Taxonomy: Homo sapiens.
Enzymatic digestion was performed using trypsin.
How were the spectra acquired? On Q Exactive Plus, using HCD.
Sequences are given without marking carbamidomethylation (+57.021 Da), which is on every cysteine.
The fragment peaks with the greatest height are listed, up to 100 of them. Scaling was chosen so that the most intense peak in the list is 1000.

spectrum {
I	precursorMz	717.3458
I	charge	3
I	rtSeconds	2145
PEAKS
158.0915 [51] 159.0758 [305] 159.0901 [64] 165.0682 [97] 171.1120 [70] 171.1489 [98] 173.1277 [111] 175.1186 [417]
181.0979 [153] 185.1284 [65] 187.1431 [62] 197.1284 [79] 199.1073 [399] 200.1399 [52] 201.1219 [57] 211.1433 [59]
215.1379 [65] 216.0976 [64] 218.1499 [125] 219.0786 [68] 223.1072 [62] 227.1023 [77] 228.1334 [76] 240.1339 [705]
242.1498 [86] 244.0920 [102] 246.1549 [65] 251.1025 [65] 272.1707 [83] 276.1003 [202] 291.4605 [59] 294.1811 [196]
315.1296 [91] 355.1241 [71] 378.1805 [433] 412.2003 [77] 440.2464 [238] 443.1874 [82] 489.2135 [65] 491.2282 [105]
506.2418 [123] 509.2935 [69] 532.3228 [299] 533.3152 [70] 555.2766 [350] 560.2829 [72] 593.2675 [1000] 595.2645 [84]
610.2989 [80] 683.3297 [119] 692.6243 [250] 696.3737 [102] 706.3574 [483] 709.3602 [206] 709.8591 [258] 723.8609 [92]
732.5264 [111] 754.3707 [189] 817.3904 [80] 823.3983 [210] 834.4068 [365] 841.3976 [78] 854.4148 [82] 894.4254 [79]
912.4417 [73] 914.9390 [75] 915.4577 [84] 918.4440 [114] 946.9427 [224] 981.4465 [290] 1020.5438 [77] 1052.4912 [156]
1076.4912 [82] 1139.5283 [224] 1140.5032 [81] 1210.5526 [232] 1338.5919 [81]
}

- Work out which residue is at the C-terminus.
  Lysine, K.

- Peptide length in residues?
  Its length is 20 residues.

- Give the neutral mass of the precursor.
  2149.016 Da = 3 × (m/z − 1.00728).

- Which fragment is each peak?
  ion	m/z
y2 +AK	218.1499
y3 +C	378.1805
y4 +Q	506.2418
y5 +S	593.2675
y6 +L	706.3574
y7 +Q	834.4068
y8 +M(+15.99)	981.4465
y8++	491.2282
y9 +A	1052.4912
y10 +S	1139.5283
y11 +A	1210.5526
y12 +Q	1338.5919
y17++	946.9427
b2 +AS	159.0758
y2-H2O	200.1399
y2-NH3	201.1219
y4-NH3	489.2135
y7-NH3	817.3904
y17-CH4SO++	914.9390
b3-H2O	240.1339
int PT-CO	171.1120
int PT-H2O	181.0979
int TI-CO	187.1431
int VP	197.1284
int PT	199.1073
int TI	215.1379
int SQ	216.0976
int AM(+15.99)	219.0786
int IQ	242.1498
int QD	244.0920
int M(+15.99)Q	276.1003
int DQA	315.1296
int PTIQ	440.2464
int QDQA	443.1874
int PTIQD	555.2766

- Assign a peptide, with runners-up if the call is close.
    ASVPTIQDQASAM(+15.99)QLSQCAK - 0.99

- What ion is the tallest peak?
  It is y5 at m/z 593.2675: the last 5 residues (SQCAK), charge 1+.

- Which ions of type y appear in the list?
  y2, y3, y4, y5, y6, y7, y8, y9, y10, y11, y12 and y17.

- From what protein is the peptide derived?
  Talin-1 (TLN1, Q9Y490), residues 1006 to 1025.

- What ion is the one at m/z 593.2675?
  What appears at m/z 593.2675 is y5, namely the last 5 residues (SQCAK), charge 1+.